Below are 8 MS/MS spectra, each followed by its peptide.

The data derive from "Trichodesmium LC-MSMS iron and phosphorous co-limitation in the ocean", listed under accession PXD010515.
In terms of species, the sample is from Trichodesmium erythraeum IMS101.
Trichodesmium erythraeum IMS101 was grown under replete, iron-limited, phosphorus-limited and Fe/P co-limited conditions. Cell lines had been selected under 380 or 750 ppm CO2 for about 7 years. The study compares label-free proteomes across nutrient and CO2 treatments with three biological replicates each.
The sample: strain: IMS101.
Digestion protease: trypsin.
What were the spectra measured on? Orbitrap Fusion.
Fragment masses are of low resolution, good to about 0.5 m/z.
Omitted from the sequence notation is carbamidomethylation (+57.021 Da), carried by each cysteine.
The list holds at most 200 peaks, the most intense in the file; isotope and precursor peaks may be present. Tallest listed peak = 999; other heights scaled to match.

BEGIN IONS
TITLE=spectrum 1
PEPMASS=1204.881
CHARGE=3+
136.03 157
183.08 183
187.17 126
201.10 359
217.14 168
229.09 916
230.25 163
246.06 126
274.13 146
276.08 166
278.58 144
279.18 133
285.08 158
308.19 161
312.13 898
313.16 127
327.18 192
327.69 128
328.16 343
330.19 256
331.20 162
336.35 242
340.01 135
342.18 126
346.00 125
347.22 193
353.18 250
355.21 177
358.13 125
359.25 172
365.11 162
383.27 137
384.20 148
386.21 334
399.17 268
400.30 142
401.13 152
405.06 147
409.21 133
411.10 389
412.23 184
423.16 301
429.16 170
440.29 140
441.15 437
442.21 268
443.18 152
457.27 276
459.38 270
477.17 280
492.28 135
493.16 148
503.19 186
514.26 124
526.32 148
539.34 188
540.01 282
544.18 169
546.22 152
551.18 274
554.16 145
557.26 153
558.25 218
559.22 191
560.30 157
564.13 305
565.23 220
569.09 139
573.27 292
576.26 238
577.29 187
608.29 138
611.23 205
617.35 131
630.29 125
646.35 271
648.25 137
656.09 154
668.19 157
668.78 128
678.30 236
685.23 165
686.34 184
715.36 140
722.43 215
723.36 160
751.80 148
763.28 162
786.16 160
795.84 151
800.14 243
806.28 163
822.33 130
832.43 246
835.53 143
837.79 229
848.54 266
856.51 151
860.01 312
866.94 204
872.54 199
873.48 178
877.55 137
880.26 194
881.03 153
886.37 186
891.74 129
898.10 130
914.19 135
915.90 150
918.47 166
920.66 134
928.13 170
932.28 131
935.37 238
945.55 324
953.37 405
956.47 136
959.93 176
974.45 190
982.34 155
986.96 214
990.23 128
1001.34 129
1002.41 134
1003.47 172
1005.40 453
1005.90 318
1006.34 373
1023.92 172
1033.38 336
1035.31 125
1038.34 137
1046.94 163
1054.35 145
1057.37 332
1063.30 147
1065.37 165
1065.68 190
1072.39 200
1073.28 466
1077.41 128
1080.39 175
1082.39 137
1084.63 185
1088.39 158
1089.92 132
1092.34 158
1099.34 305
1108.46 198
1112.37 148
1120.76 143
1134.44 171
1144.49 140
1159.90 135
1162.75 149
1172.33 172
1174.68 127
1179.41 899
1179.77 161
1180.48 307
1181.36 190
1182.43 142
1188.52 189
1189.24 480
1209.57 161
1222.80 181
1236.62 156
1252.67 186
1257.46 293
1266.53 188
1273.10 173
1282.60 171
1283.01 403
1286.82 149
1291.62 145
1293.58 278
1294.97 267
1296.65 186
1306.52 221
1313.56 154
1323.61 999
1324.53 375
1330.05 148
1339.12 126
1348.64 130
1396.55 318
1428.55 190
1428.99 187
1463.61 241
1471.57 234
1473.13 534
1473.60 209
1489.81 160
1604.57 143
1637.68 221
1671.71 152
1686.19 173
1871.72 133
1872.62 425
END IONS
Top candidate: VEIDTLSYQEGAQAVHWSCDGSPEFEISNSTR
How sure: firm
Peak assignments:
imm. Y 136.03
a2 201.10
b2 229.09
y2 276.08
b3 342.18
b4 457.27
y4 477.17
b5 558.25
y5 564.13
y7 806.28
y8 953.37
y17++ 1005.40
y18++ 1054.35
y9 1082.39
y19++ 1089.92
y10 1179.41
y21++ 1189.24
y11 1266.53
y23++ 1283.01
b12 1306.52
y12 1323.61
y12 isotope 1324.53
y26++ 1471.57
y16 1871.72

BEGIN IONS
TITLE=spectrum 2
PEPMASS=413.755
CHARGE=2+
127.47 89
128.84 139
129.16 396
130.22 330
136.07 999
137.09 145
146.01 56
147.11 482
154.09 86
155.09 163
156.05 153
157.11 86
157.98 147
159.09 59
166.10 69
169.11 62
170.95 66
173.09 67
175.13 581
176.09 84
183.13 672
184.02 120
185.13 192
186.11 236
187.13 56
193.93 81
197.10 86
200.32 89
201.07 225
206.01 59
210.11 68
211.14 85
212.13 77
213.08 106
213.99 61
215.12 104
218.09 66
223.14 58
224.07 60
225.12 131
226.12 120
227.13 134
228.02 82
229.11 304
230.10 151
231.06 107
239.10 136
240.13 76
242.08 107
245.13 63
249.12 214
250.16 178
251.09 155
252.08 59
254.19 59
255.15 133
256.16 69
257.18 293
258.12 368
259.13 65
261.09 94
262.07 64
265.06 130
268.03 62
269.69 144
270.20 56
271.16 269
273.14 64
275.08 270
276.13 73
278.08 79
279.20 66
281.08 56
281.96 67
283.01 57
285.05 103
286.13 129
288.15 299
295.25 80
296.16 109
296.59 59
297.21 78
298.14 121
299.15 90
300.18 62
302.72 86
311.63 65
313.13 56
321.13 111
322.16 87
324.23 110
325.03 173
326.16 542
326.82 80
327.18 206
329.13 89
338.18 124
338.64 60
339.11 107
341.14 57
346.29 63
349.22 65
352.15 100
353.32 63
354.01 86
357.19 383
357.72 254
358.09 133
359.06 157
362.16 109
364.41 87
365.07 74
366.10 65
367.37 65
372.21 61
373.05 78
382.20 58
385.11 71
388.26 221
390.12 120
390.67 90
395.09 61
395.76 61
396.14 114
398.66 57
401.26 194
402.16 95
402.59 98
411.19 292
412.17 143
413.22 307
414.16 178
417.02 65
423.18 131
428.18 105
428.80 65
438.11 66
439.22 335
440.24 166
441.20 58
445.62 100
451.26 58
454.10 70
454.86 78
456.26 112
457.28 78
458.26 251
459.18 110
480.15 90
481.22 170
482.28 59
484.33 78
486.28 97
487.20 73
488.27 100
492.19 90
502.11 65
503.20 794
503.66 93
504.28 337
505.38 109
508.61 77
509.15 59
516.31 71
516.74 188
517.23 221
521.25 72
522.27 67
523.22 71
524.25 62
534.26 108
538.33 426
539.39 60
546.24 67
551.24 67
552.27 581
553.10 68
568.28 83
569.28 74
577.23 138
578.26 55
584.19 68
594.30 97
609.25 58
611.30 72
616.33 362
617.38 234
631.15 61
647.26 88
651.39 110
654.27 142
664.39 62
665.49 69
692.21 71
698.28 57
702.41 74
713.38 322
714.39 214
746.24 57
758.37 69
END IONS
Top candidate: LPIDLQK
How sure: good
Close rivals: LIPDIQK (speculative)
Peak assignments for the first candidate:
y1 147.11
a2 183.13
b2 211.14
y2 275.08
a3 296.16
b3 324.23
y6++ 357.19
y3 388.26
b4 439.22
y4 503.20
b5-H2O 534.26
b5 552.27
b5 isotope 553.10
y5 616.33
y6 713.38

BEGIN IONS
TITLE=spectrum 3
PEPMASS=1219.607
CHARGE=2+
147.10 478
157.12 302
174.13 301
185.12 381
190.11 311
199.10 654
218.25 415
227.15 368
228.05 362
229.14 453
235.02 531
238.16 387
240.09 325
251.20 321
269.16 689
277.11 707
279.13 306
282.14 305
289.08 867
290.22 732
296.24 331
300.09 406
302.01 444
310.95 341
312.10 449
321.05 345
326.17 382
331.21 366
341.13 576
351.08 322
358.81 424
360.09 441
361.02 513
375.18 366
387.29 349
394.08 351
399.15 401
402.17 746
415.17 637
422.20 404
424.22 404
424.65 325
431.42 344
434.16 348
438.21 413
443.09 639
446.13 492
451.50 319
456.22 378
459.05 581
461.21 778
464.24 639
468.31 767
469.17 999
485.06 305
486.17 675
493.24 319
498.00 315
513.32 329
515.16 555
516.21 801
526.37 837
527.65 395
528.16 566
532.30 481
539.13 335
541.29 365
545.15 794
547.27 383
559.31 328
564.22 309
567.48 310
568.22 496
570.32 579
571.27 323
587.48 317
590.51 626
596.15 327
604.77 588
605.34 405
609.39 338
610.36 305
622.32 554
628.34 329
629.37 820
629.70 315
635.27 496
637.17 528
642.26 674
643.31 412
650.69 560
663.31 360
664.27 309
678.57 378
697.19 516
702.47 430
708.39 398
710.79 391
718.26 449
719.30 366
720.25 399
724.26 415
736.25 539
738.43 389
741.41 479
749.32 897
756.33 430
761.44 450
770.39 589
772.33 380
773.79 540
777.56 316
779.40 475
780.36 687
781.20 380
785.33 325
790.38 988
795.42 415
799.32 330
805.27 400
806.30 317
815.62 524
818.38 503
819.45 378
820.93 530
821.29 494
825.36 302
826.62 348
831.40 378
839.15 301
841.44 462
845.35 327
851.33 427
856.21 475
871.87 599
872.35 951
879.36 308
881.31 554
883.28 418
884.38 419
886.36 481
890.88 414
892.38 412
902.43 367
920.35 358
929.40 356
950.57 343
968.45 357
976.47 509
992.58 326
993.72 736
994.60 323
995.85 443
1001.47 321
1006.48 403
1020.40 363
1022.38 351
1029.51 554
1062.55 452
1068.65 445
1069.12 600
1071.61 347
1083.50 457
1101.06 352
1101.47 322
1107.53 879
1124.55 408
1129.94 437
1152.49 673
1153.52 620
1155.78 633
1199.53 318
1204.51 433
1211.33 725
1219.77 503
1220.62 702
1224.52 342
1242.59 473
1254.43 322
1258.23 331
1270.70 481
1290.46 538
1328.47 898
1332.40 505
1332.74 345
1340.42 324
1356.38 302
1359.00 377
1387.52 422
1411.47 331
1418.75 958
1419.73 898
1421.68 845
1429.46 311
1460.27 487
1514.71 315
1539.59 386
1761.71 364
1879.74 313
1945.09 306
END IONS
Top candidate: FTLMDGAFHPVDSSAIAFEIAAK
How sure: good
Peak assignments:
y1 147.10
y3 289.08
y4 402.17
b4 493.24
b7-H2O 718.26
b7 736.25
y7 749.32
b8 883.28
b9 1020.40
y11 1107.53
y14 1418.75
y14 isotope 1419.73

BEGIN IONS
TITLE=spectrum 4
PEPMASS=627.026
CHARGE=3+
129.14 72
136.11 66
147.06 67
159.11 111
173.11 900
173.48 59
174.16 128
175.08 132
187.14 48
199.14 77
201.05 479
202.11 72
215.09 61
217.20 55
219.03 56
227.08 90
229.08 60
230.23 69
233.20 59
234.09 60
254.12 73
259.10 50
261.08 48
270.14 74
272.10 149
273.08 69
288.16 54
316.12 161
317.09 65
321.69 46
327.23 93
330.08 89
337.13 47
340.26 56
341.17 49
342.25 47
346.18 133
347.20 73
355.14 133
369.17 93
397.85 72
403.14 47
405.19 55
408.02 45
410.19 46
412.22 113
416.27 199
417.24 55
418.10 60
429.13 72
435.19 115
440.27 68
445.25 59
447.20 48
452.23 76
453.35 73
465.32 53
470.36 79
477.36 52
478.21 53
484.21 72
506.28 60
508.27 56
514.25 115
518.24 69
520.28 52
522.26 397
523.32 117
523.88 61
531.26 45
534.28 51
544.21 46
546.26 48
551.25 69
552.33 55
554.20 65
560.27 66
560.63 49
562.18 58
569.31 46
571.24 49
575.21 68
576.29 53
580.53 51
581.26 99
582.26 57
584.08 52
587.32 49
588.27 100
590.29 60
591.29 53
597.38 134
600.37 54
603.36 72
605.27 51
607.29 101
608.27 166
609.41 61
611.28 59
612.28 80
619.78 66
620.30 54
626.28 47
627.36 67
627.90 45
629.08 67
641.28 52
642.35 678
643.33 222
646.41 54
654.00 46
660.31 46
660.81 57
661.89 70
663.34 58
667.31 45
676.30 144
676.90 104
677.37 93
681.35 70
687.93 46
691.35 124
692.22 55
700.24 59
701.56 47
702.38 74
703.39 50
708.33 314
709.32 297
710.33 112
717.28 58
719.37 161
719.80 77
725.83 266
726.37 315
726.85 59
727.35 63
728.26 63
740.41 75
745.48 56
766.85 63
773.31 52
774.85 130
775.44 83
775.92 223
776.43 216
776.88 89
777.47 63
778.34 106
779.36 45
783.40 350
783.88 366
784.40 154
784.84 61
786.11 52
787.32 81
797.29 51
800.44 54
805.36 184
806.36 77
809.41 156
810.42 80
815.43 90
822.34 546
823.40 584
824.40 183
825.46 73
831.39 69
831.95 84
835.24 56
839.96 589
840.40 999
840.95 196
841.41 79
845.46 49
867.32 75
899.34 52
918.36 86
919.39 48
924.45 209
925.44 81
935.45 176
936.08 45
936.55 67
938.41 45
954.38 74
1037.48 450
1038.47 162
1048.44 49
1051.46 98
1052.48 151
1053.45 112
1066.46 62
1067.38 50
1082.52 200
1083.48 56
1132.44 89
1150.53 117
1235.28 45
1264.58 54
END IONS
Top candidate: SILDVLRPVEDPELRK
How sure: firm
Peak assignments:
y1 147.06
a2 173.11
b2 201.05
y3 416.27
y3 isotope 417.24
b4 429.13
b6 641.28
y5 642.35
y5 isotope 643.33
y11++ 676.30
y12++ 726.37
y13++ 783.88
y14++ 840.40
y9 1082.52
y9 isotope 1083.48

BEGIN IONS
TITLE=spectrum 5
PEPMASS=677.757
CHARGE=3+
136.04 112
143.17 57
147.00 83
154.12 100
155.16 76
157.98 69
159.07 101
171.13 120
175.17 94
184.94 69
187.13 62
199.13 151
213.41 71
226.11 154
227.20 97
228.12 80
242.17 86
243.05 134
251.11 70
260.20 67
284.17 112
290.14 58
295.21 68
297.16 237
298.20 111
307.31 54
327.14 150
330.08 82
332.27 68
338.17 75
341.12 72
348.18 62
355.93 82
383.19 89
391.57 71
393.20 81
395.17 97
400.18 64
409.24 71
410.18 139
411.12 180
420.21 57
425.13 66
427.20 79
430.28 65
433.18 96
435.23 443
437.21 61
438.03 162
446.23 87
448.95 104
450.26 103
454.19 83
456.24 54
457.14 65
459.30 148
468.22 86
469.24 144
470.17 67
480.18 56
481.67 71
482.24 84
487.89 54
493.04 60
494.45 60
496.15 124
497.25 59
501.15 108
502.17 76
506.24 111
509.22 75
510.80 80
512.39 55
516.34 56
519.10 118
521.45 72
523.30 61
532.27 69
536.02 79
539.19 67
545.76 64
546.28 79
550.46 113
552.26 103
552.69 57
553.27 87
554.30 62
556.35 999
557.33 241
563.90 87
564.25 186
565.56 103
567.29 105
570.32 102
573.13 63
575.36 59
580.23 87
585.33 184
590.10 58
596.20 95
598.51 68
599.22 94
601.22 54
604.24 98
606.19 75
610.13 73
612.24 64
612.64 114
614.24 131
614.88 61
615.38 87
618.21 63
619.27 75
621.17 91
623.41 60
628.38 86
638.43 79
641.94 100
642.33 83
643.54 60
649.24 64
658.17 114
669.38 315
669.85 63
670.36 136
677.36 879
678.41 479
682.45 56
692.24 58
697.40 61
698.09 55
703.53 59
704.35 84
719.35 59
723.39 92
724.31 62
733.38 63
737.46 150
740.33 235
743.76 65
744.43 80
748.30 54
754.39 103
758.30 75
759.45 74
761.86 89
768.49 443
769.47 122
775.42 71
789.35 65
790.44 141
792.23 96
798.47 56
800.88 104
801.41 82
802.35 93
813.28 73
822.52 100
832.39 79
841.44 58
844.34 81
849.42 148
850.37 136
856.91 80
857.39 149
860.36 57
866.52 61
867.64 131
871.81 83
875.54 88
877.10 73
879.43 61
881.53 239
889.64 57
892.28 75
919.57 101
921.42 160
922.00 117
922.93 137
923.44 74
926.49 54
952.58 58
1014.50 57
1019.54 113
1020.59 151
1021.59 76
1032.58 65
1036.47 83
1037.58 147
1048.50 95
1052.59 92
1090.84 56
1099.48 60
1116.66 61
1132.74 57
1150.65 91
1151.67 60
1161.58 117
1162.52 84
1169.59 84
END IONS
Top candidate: ALGLNTPLSLGLIVLPQALK
How sure: firm
Peak assignments:
y1 147.00
b3 242.17
y2 260.20
y4 459.30
b5 469.24
b6-H2O 552.26
y5 556.35
y5 isotope 557.33
b6 570.32
y6 669.38
y7 768.49
y7 isotope 769.47
b9-H2O 849.42
y8 881.53
b11 1037.58
b12 1150.65
b12 isotope 1151.67

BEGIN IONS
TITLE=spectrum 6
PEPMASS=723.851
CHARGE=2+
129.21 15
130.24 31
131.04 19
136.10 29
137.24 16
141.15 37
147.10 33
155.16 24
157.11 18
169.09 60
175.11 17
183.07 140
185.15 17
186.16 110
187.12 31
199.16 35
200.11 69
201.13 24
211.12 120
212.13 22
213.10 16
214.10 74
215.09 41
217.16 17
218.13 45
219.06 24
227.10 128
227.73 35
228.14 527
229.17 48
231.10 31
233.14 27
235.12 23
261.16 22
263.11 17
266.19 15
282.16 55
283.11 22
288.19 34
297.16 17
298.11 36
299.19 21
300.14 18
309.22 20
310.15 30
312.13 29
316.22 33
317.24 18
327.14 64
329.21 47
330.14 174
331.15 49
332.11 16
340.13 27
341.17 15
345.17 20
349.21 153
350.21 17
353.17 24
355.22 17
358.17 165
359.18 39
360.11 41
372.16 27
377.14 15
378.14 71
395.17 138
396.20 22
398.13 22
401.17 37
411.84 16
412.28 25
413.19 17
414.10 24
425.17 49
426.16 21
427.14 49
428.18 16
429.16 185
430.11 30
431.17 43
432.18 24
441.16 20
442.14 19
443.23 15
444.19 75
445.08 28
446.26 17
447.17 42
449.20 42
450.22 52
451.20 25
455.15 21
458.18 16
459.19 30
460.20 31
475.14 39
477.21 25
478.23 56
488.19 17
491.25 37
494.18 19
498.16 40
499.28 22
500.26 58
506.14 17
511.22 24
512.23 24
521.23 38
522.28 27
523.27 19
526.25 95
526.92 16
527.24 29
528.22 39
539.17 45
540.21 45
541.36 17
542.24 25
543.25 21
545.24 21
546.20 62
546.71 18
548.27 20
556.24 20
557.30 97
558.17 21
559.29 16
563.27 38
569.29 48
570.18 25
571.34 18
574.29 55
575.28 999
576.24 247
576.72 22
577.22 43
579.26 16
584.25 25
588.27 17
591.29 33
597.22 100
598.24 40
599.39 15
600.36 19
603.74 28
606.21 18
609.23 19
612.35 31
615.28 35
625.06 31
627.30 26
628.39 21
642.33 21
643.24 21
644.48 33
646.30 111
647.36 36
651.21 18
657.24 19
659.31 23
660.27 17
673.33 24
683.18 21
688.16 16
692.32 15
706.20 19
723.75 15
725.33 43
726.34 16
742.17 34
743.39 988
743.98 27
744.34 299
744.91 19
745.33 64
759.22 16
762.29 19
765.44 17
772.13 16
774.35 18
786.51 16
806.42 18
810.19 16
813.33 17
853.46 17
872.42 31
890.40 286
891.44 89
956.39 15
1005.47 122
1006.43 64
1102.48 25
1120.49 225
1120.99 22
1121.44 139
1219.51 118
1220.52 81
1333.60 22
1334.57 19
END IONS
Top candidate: INVDDFPAPEMAK
How sure: firm
Peak assignments:
y1 147.10
b2-NH3 211.12
y2 218.13
b2 228.14
b3-H2O 309.22
b3-NH3 310.15
b3 327.14
y3 349.21
y3 isotope 350.21
b4-NH3 425.17
y4-H2O 460.20
y4 478.23
b5-H2O 539.17
b5-NH3 540.21
b5-NH3 isotope 541.36
b5 557.30
y5 575.28
y5 isotope 576.24
y6 646.30
y6 isotope 647.36
y7 743.39
y8 890.40
y8 isotope 891.44
y9 1005.47
y9 isotope 1006.43
y10-H2O 1102.48
y10 1120.49
y11 1219.51
y11 isotope 1220.52
y12 1333.60
y12 isotope 1334.57

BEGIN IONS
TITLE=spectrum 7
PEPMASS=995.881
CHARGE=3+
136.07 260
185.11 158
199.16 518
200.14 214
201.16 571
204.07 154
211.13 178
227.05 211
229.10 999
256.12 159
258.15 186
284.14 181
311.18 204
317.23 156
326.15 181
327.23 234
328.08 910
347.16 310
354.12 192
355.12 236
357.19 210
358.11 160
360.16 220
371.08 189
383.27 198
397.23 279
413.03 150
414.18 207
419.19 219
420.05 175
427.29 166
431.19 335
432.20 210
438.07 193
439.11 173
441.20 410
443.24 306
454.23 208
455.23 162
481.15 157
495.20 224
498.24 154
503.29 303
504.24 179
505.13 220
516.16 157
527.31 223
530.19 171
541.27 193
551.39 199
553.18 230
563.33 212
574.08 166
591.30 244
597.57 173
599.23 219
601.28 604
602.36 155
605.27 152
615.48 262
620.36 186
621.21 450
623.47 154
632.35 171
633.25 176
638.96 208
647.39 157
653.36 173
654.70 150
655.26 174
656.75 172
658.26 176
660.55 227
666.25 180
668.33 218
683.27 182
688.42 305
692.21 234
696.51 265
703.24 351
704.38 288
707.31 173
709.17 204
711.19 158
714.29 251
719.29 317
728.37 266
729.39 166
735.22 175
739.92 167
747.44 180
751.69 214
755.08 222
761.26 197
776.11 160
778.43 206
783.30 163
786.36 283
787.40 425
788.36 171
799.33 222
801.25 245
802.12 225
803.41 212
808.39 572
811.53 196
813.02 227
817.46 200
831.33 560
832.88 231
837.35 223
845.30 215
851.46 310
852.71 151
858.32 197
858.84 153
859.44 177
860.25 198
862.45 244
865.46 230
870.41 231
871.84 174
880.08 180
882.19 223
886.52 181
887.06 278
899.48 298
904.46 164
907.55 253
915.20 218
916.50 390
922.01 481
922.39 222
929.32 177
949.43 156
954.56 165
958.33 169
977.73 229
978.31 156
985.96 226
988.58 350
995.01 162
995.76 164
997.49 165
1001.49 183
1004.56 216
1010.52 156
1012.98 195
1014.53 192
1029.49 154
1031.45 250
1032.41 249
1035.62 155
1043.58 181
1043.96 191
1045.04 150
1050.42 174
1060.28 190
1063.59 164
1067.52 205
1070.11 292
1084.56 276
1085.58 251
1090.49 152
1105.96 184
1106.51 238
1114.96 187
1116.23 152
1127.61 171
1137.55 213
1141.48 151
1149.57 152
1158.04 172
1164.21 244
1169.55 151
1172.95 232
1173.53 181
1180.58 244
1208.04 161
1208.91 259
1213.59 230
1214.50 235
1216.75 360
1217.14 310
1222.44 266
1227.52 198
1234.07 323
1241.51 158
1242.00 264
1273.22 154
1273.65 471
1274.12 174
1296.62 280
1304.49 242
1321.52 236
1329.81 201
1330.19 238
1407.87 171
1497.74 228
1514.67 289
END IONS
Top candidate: DIVLLSCVGIRPIVVHGGGPEINSWLGK
How sure: good
Peak assignments:
a2 201.16
y2 204.07
b2 229.10
y3 317.23
b3 328.08
b4 441.20
y4 503.29
b13++ 719.29
b7 801.25
y7 817.46
b16++ 886.52
b17++ 915.20
y9 or y20++ 1043.58
y12 1214.50
y23++ 1216.75
y24++ 1273.65
y25++ 1329.81

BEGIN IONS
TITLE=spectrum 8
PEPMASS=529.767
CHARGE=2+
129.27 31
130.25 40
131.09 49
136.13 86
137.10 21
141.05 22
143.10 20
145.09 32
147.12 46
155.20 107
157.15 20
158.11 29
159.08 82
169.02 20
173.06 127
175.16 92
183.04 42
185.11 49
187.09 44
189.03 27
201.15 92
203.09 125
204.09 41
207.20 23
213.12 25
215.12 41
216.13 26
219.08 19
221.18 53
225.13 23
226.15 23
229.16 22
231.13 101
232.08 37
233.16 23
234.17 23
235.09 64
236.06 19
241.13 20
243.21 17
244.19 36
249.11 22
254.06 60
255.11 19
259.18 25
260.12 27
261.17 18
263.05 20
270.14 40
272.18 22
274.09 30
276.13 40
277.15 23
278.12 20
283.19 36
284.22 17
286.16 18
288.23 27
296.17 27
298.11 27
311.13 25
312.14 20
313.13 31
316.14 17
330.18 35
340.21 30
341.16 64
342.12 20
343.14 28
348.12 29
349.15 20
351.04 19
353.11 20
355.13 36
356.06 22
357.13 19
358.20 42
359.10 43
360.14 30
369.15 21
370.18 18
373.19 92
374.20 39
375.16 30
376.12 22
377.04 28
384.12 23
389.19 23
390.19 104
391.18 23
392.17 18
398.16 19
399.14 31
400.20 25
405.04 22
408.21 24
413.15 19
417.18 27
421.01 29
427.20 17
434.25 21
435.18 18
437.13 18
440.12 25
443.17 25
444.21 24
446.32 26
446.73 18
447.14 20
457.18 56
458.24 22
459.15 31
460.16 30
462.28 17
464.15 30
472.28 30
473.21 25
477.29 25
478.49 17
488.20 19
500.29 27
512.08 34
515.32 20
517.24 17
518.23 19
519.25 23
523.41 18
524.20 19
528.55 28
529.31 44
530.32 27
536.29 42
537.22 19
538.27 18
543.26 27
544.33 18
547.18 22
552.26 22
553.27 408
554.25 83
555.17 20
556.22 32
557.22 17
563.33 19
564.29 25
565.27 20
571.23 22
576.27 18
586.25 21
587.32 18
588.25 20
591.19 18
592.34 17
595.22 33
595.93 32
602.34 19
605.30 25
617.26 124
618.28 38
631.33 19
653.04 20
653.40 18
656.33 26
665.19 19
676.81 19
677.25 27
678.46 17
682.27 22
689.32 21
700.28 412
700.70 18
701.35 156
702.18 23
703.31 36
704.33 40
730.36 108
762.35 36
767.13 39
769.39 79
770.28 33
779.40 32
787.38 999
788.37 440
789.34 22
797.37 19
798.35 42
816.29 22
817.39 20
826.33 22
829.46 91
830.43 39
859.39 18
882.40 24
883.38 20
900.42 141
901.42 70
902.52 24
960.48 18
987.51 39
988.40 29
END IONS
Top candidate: ASLSFYNTR
How sure: firm
Peak assignments:
a2 131.09
imm. Y 136.13
b2-H2O 141.05
b2 159.08
y1 175.16
a3 244.19
b3 272.18
y2 276.13
b4-H2O 341.16
b4 359.10
y3-NH3 373.19
y3 390.19
y3 isotope 391.18
y4 553.27
y4 isotope 554.25
y5 700.28
y6-H2O 769.39
y6 787.38
y6 isotope 788.37
y7-H2O 882.40
y7 900.42
y7 isotope 901.42
y8 987.51
y8 isotope 988.40